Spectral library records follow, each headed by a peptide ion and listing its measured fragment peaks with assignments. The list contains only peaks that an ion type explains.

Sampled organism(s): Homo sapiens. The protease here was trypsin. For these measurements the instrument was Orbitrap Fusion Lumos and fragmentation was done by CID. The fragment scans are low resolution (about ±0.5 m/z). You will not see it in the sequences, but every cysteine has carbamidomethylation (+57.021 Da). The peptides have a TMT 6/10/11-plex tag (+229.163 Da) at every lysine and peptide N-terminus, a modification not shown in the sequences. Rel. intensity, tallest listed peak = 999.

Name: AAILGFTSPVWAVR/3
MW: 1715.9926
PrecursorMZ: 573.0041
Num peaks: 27
274.2 45 y2
345.2 67 y3
364.2 196 y6^2
401.8 186 b6^2
407.8 158 y7^2
443.3 157 b7-18^2
452.3 337 b7^2
458.2 99 y8^2
486.8 999 b8-18^2
495.9 88 b8^2
531.3 88 y4
531.9 72 y9^2
551.5 43 y10-18^2
567.0 651 precursor-18^3
598.5 48 b4
655.5 212 b5
686.8 116 b11^2
722.6 171 b12^2
727.4 753 y6
728.4 81 y6 M+1
772.0 308 b13^2
802.5 130 b6
814.5 296 y7
815.5 41 y7 M+1
903.5 80 b7
915.5 150 y8
990.6 98 b8
Assignment confidence: very high

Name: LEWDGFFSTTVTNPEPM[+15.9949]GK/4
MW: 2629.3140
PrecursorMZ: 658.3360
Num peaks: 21
339.2 999 y4^2
376.3 95 y1
433.4 99 y2
452.4 245 y6^2
509.4 232 y7^2
559.7 358 y8^2
609.2 353 y9^2
630.4 164 a3
640.3 461 b3-18
641.3 175 b3-18 M+1
648.0 141 b9-18^2
677.4 300 y4
678.4 89 y4 M+1
698.5 429 b10-18^2
748.1 714 b11-18^2
754.0 140 y12^2
757.0 213 b11^2
807.6 238 b12^2
855.6 206 b13-18^2
968.6 203 b15-18^2
977.6 365 b15^2 or b6
Assignment confidence: very high

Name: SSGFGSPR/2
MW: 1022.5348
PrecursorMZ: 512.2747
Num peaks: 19
175.1 51 y1
255.1 157 y2-17
272.1 72 y2
317.1 67 b1
341.2 47 y3-18
404.3 132 b2
461.1 50 b3
503.3 999 precursor-18^2
563.4 59 y5
608.3 100 b4
620.3 99 y6
665.3 151 b5
707.4 140 y7
724.4 94 a6
734.3 118 b6-18
752.4 592 b6
753.3 82 b6 M+1
831.4 46 b7-18
849.4 91 b7
Assignment confidence: very high

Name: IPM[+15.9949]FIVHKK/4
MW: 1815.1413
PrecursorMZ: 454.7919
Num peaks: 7
376.2 684 y1
435.9 906 y3^2
440.4 482 b2
485.5 999 y4^2
542.0 373 y5^2
615.8 405 y6^2
734.6 550 b4
Assignment confidence: very high